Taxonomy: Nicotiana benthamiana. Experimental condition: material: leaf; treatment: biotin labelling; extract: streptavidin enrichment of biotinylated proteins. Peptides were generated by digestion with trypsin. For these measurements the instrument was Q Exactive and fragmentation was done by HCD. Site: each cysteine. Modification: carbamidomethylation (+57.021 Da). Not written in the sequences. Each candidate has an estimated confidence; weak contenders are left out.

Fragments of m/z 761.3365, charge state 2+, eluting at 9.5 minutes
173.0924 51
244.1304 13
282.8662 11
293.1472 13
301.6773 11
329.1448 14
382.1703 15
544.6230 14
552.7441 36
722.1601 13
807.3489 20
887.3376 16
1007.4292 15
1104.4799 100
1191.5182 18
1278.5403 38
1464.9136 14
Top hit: TAASSPAEGSDSAGDAK - good
Calculated monoisotopic mass: 1520.6591 Da; Matched intensity: 71%; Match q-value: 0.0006; Cleavage: one end was not made by the enzyme; Order not shown by the fragments: T1-A2, A7-E8, G9-K17
Peak annotations: 807.3489: y9 | 1007.4292: y11 +AE | 1104.4799: y12 +P | 552.7441: y12(2+) | 1191.5182: y13 +S | 1278.5403: y14 +S | 173.0924: b2 +TA | 244.1304: b3 +A